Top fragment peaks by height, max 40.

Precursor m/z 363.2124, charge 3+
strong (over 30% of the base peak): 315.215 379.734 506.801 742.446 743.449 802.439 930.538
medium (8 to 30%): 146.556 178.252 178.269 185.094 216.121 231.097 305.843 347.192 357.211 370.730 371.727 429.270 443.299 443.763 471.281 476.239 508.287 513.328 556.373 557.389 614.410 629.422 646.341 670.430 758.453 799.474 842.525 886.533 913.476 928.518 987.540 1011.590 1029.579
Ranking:
- ETVEGLRKR (0.99)
Formula: C45H82N16O15; Bonds covered: 7 of 8; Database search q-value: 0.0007; Protein: Midnolin (MIDN, Q504T8); Taxon: Homo sapiens; Stretches of unproven order: E1-T2
Marked peaks: c8 = 930.538, c7 = 802.439, z6+H = 743.449, y6++ = 379.734, z6 = 742.446, y5++ = 315.215, z5+H = 614.410, z6++ = 371.727, c6 = 646.341, y7++ = 429.270, y6 = 758.453, p-H2O+++ = 357.211, z3 = 443.299, c4 = 476.239, z7+H = 842.525, y8-NH3++ = 471.281, z4 = 556.373, c3 = 347.192, z4+H = 557.389, b2 = 231.097, y6-H2O++ = 370.730, y5 = 629.422

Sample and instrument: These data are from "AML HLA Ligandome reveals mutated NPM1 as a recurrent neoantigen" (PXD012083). The sample material stems from Homo sapiens. The study profiles HLA class I and class II (HLA-DR) ligandomes of primary acute myeloid leukemia tumor samples and two AML cell lines to look for endogenous neoantigens from recurrent shared mutations such as NPM1. Thirteen patient PBMC samples were each measured three times with complementary acquisition methods on an Orbitrap Elite, and the cell lines were measured on a Fusion Lumos. Sample details: clinical group: acute myeloid leukemia; extract: HLA-bound peptides (immunoprecipitation). The peptides were analyzed without enzymatic digestion. Fragmentation used: EThcD.